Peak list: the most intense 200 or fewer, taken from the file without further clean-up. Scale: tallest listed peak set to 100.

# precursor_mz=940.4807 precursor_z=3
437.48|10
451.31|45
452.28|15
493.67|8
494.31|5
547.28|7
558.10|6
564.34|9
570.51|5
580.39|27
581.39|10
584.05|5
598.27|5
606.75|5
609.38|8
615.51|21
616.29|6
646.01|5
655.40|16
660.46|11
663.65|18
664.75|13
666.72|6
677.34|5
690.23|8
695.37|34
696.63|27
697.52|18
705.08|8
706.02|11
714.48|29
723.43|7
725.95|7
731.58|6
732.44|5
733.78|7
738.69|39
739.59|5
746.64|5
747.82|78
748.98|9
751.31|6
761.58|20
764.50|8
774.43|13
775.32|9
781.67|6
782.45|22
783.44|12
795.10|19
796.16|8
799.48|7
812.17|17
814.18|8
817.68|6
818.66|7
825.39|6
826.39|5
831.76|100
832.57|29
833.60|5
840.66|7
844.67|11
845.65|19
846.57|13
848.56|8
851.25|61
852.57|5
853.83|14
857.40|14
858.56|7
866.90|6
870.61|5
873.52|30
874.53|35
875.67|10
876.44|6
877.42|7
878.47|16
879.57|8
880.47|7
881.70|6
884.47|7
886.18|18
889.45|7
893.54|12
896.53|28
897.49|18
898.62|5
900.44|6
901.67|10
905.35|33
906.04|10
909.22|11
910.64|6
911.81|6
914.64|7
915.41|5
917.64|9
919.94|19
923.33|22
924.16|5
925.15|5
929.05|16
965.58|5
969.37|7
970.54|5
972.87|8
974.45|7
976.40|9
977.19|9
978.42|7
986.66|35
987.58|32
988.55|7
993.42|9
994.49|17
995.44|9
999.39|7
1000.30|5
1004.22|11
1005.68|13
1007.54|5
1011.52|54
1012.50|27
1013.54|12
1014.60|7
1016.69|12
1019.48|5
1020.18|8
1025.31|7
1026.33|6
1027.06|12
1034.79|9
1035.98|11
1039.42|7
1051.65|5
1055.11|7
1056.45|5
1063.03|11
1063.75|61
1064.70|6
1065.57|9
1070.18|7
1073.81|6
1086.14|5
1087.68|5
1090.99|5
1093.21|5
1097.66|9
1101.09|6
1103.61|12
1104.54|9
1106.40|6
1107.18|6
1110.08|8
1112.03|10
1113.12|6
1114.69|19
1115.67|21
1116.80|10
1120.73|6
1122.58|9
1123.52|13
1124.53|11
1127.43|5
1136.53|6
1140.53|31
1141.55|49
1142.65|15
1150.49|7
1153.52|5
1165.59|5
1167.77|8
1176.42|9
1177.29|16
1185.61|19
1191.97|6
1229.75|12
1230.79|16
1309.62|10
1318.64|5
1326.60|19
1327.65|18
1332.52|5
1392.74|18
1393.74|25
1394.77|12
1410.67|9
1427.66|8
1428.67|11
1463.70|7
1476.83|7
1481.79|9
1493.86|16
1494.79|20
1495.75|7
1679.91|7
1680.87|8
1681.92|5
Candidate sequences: {"[TMTpro]-ELLNVIQDYTWEDNSDEK[TMTpro]": 0.99}
Mods: a TMTpro tag on the N-terminus and a TMTpro tag on K18
Theoretical neutral mass: 2818.4158 Da
Precursor mass error: +1.6 ppm
Bond coverage: 16 of 17
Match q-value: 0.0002
Protein: VPS35 endosomal protein-sorting factor-like (VPS35L, Q7Z3J2)
Protein positions: 800-817
Taxon: Homo sapiens
Stretches of unproven order: E1-L2
Annotation: 451.31 [y1] | 580.39 [y2] | 695.37 [y3] | 782.45 [y4] | 896.53 [y5] | 1011.52 [y6] | 1140.53 [y7] | 1326.60 [y8] | 1427.66 [y9] | 714.48 [y9^2] | 917.64 [y12^2] | 547.28 [b2] | 660.46 [b3] | 774.43 [b4] | 873.52 [b5] | 986.66 [b6] | 1114.69 [b7] | 1229.75 [b8] | 1392.74 [b9] | 1493.86 [b10] | 747.82 [b10^2] | 1679.91 [b11] | 905.35 [b12^2] | 1063.03 [b15^2] | 878.47 [y5-H2O] | 994.49 [y6-NH3] | 1122.58 [y7-H2O] | 1123.52 [y7-NH3] | 1309.62 [y8-NH3] | 1097.66 [b7-NH3] | 738.69 [b10-H2O^2] | 831.76 [b11-H2O^2] | 452.28 [y1+i] | 581.39 [y2+i] | 783.44 [y4+i] | 879.57 [y5-H2O+i] | 897.49 [y5+i] | 995.44 [y6-NH3+i] | 1012.50 [y6+i] | 1124.53 [y7-NH3+i] | 1327.65 [y8+i] | 1680.87 [b11+i]

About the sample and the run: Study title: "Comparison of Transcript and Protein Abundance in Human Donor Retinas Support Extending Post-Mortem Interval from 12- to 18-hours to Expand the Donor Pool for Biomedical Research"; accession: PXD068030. The sample was sourced from Homo sapiens. Conditions of this sample: material: retina (macular punch inferior to fovea); mixed in multiplex: post-mortem interval 12 h and 18 h, 7 donors; fraction: high pH fraction 27% acetonitrile. The enzyme used for digestion was trypsin. Fragment spectra were generated by CID and measured on Orbitrap Eclipse. The fragment scans are low resolution (about ±0.5 m/z).